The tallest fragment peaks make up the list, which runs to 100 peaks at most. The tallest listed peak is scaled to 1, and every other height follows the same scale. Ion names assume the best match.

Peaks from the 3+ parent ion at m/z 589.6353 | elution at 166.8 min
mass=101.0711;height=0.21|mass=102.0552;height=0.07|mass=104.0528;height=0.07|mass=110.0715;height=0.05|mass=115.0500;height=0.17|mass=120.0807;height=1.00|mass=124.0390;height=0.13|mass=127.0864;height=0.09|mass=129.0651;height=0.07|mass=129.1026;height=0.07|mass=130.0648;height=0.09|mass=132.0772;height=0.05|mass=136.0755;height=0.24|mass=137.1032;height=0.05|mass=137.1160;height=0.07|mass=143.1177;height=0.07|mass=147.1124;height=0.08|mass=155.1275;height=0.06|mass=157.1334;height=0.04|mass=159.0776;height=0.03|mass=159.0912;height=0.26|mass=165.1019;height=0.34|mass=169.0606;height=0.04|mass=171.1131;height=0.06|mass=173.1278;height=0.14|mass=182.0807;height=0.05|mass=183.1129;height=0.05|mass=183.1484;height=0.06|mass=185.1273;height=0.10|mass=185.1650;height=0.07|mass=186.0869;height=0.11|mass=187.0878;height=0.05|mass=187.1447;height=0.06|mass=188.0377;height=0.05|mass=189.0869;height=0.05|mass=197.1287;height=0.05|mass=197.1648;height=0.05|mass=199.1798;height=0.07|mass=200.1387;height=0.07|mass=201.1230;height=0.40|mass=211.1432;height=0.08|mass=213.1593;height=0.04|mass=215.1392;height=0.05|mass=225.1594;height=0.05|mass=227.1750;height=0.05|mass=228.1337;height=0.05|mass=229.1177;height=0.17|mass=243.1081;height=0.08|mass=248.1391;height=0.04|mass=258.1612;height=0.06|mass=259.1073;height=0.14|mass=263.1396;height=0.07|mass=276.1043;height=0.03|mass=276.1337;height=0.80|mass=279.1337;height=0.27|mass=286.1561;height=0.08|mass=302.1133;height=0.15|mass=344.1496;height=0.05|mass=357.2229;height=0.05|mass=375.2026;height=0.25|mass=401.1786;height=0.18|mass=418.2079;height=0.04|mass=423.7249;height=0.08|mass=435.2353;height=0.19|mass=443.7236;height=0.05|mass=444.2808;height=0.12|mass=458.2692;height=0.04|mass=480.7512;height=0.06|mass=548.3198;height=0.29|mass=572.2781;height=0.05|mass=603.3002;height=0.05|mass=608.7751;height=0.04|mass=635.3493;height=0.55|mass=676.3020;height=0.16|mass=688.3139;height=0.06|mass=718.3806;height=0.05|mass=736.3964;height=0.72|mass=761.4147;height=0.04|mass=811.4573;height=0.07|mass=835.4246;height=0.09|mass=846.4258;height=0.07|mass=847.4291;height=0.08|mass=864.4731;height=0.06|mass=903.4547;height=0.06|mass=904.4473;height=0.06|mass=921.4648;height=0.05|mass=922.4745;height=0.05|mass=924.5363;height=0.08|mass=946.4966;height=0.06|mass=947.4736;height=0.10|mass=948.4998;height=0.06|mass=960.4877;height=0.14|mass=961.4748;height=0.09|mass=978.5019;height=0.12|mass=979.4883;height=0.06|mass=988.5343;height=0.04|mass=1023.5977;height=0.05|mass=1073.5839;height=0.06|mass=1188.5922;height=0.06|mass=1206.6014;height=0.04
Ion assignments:
ion	m/z
y1 +Y	182.0807
y2 +P	279.1337
y3 +R	435.2353
y4 +I	548.3198
y5 +S	635.3493
y6 +T	736.3964
y8 +GQ	921.4648
y9 +G	978.5019
y11 +DL	1206.6014
b2 +FQ	276.1337
b3 +V	375.2026
b5 +WD	676.3020
b7 +LG	846.4258
y3-17	418.2079
y6-18	718.3806
y7-17	847.4291
y7-18^2+	423.7249
y8-18	903.4547
y8-17	904.4473
y9-18	960.4877
y9-17	961.4748
y9-18^2+	480.7512
y10-18	1073.5839
y11-18	1188.5922
b2-17	259.1073
a2	248.1391
int. GG	115.0500
int. LG-28	143.1177
int. LG	171.1131
int. SI-28	173.1278
int. SI-18	183.1129
int. GQ	186.0869
int. TS	189.0869
int. QV-28	200.1387
int. SI	201.1230
int. QV	228.1337
int. DL	229.1177
int. GGQ	243.1081
int. VW-28	258.1612
int. VW	286.1561
int. WD	302.1133
int. SIR	357.2229
int. VWD	401.1786
int. TSIR	458.2692
immonium Q	101.0711
immonium F	120.0807
immonium Y	136.0755
immonium W	159.0912
y8 13C	922.4745
Best candidate: FQVWDLGGQTSIRPY - confident, 99%
Chemical formula: C82H119N21O23
Monoisotopic mass: 1765.8788 Da
Taxon: Homo sapiens
Neutral mass: 1765.884 Da
Residues the ladder does not order: F1-Q2, G8-Q9

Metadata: Material from Homo sapiens was analysed. The sample: material: prostate tissue (FFPE radical prostatectomy); extract: whole cell protein extract, SAX fractionated; method: Super-SILAC spike-in reference, Q Exactive. Dissociation method: HCD.